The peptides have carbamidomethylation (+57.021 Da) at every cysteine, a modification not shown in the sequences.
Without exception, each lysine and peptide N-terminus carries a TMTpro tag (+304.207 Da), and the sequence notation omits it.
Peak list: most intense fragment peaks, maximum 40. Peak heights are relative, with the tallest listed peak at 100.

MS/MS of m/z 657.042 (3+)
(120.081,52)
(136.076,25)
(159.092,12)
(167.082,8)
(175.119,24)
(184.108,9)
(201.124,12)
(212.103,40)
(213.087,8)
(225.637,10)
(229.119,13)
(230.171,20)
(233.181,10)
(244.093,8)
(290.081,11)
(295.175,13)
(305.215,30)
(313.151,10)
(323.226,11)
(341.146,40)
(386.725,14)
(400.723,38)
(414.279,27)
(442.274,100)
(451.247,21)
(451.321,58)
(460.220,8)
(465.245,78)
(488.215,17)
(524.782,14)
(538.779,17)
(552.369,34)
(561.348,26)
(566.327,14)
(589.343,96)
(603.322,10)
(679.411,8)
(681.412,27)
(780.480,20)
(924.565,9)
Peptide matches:
1. HFPNEFIVETK (0.99)
Calculated mass: 1968.0966 Da
Cleavages seen: 9 of 10
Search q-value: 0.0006
From protein: Integral membrane protein 2 (Itm2a, A0ABZ3NND9)
Organism: Rattus norvegicus
Residues whose order the peaks leave open: P3-N4
Matched peaks: 120.081 (imm F), 184.108 (PN-CO internal), 201.124 (VE-CO internal), 212.103 (PN internal), 229.119 (VE internal), 244.093 (NE internal), 295.175 (b2++), 305.215 (cleaved tag), 341.146 (PNE internal), 400.723 (b4++), 414.279 (a1+), 442.274 (b1+), 451.321 (y1+), 465.245 (b5++), 488.215 (FPNE internal), 538.779 (b6++), 552.369 (y2+), 561.348 (a2+), 589.343 (b2+), 681.412 (y3+), 780.480 (y4+)

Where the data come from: Sample source (organism): Rattus norvegicus. Proteins were cut into peptides with trypsin. Tandem mass spectra were obtained on Orbitrap Fusion by means of HCD fragmentation.